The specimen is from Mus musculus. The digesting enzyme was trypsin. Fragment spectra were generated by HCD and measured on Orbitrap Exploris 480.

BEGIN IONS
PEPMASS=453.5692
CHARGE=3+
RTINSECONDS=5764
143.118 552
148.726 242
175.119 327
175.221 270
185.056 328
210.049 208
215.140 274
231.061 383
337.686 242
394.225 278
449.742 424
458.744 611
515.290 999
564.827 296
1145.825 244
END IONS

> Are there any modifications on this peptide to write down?
The answer is no.

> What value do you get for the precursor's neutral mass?
With 1.00728 as the proton mass, (m/z − 1.00728) × 3 = 1357.686 Da.

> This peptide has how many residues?
It has 11 residues.

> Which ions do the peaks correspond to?
  175.119 y1
  337.686 y5^2
  394.225 y6^2
  458.744 y7^2
  515.290 y8^2
  564.827 y9^2
  231.061 b2
  449.742 y7-H2O^2

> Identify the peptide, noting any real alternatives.
DDVLEILDDRR (confidence 99%)